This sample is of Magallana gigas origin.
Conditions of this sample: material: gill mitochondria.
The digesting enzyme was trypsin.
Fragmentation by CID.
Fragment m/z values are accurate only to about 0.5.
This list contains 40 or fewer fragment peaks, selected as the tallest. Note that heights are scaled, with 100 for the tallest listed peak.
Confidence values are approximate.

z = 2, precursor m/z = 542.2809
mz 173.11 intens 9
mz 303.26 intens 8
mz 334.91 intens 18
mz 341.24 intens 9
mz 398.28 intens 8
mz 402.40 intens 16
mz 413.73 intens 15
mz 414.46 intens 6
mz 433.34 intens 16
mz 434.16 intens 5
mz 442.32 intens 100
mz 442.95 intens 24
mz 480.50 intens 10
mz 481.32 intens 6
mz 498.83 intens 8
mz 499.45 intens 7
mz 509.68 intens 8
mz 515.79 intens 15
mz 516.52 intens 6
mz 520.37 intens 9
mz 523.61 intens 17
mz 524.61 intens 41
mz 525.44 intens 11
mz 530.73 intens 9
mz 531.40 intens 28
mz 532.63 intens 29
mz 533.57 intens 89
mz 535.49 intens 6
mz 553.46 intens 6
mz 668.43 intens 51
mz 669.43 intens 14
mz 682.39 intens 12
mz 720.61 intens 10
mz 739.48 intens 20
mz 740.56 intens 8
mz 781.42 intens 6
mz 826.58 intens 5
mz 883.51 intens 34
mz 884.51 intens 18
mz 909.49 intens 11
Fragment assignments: y2 +QR = 303.26, y3 +V = 402.40, y4 +E = 531.40, y5 +H = 668.43, y5++ = 334.91, y6 +A = 739.48, y7 +S = 826.58, y7++ = 413.73, y8 +G = 883.51, y8++ = 442.32, y9++ +L = 498.83, b6 = 553.46, b7 +E = 682.39, b8 +V = 781.42, b9 +Q = 909.49, y8-H2O++ = 433.34, b5-H2O = 398.28, a2 = 173.11, p-H2O++ = 533.57, y5 isotope = 669.43, y6 isotope = 740.56, y8 isotope = 884.51
Best candidate: SLGSAHEVQR
Confidence: 0.99
Alternatives: none
Theoretical neutral mass: 1082.5469 Da | Mass error: +0.3 ppm | Explained intensity: 69% | Bonds covered: 9 of 9 | Protein match: Spectrin alpha chain (CGI_10025721, K1R401) | Residues: 1185-1194 | Neutral mass: 1082.547 Da | Order taken from the database: none